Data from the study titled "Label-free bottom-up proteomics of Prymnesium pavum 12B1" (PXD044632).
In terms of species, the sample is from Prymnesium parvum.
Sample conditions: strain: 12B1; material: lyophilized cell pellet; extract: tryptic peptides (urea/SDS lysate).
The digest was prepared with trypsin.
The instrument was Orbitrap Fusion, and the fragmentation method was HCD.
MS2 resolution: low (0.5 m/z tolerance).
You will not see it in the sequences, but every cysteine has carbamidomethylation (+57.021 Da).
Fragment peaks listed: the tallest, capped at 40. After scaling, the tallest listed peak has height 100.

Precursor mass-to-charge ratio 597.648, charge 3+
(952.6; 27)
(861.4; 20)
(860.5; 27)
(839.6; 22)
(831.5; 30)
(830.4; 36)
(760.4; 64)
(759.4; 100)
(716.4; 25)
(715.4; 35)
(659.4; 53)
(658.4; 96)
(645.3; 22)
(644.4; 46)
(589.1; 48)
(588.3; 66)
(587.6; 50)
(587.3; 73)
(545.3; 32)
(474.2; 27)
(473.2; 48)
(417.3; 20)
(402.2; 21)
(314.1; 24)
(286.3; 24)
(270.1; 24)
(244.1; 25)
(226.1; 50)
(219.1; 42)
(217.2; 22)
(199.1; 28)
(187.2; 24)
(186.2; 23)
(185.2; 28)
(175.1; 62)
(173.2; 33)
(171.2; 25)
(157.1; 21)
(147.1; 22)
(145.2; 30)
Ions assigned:
175.1 y1
402.2 y3
473.2 y4
587.3 y5
658.4 y6
759.4 y7
860.5 y8
226.1 b2
545.3 b5
644.4 b6
715.4 b7
830.4 b8
157.1 y1-H2O
645.3 b6 isotope
659.4 y6 isotope
760.4 y7 isotope
Candidates:
1. KPTAFVADTTTANAQVR (firm, 99%)
Modifications: none | Formula: C77H127N23O26 | Calculated monoisotopic mass: 1789.9323 Da | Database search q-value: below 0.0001 | From protein: magnesium chelatase (AB1Y20_016567, A0AB34ICV3) | Protein's organism: Prymnesium parvum | Neutral mass: 1789.922 Da